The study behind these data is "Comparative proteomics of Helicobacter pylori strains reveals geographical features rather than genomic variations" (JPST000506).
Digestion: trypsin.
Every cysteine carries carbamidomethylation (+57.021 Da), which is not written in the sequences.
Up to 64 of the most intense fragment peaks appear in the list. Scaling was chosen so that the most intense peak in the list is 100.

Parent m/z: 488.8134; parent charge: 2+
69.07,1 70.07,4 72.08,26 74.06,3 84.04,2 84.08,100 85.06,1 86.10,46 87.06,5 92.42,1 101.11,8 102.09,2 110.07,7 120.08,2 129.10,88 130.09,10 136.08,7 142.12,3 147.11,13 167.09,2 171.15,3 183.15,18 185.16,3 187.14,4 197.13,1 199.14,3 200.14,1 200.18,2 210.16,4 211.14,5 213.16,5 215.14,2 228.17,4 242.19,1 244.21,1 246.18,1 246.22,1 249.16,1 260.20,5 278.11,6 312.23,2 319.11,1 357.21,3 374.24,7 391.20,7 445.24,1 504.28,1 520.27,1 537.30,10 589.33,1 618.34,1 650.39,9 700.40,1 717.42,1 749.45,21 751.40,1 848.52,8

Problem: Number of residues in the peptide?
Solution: Number of residues: 8.

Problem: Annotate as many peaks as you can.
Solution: 72.08 [immonium V] | 84.08 [immonium K-NH3] | 86.10 [immonium L/I] | 87.06 [immonium N] | 101.11 [a1] | 129.10 [y1-H2O] | 130.09 [y1-NH3] | 136.08 [immonium Y] | 147.11 [y1] | 200.18 [a2] | 210.16 [b2-H2O] | 211.14 [b2-NH3] | 228.17 [b2] | 242.19 [y2-H2O] | 260.20 [y2] | 312.23 [internal VVL] | 357.21 [y3-NH3] | 374.24 [y3] | 391.20 [internal LYN] | 504.28 [internal LYNI] | 520.27 [y4-NH3] | 537.30 [y4] | 650.39 [y5] | 700.40 [b6-NH3] | 717.42 [b6] | 749.45 [y6] | 848.52 [y7]

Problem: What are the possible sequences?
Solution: KVVLYNIK
ID confidence: high, 99%

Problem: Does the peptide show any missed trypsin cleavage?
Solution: After K1; 1 in total.